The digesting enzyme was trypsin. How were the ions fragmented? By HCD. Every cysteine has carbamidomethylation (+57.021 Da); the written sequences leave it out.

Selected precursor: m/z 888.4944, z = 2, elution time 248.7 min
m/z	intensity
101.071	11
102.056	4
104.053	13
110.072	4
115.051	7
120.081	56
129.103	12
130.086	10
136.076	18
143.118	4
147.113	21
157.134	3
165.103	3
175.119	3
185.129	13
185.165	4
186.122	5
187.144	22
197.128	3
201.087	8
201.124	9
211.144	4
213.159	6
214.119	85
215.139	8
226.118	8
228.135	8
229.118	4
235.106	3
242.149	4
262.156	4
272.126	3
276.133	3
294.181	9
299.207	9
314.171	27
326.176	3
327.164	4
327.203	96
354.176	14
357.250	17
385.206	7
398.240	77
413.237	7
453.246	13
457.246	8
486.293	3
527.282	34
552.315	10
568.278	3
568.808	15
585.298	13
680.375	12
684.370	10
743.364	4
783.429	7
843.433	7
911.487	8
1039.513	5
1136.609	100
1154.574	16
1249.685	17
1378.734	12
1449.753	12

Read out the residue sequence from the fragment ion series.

Taking the precursor at m/z 888.4944 with its charge of 2+, we get a neutral mass of 1774.974 Da.

y series, read from the C-terminus, beginning at water plus a proton (19.018):
y1 147.113: +128.095 = K
y2 294.181: +147.068 = F
y3 457.246: +163.065 = Y
y4 585.298: +128.052 = Q
y5 684.370: +99.072 = V
y 1136.609: +452.239 = a gap, not read here
y 1249.685: +113.076 = L/I
y 1378.734: +129.049 = E
Final y -> MH+: 397.25 = a gap, not read here

We read the b series from the N-terminus, starting from a proton (1.007):
b 115.051: +114.044 = maybe N, or G + G
b 214.119: +99.068 = V
b 327.203: +113.084 = L/I
b 398.240: +71.037 = A
b 527.282: +129.042 = E

The steps fix [114.044]VLAEL[452.239]VQYFK, where a mass stands for residues that they leave open. I and L are not distinguished.

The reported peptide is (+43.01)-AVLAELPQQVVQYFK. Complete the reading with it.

Gap 114.044 -> (+43.01)-A (114.043)
Gap 452.239 -> PQQV (452.238)
Its calculated mass is 1774.962 Da, and the precursor gives 1774.974.

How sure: high, 99%
Fragment ions:
101.071	immonium Q
102.056	immonium E
115.051	b1
120.081	immonium F
129.103	y1-H2O
130.086	y1-NH3
136.076	immonium Y
147.113	y1
157.134	int. LA-CO
185.129	int. LA
185.165	int. VL-CO
186.122	a2
201.087	int. AE
211.144	int. LP
213.159	int. VL
214.119	b2
226.118	int. PQ
228.135	int. QV
294.181	y2
299.207	a3
314.171	int. LAE
327.203	b3
354.176	int. PQQ
398.240	b4
413.237	int. VLAE
453.246	int. PQQV
457.246	y3
527.282	b5
552.315	int. PQQVV
568.278	y4-NH3
568.808	y9(2+)
585.298	y4
680.375	int. PQQVVQ
684.370	y5
1136.609	y9
1249.685	y10
1378.734	y11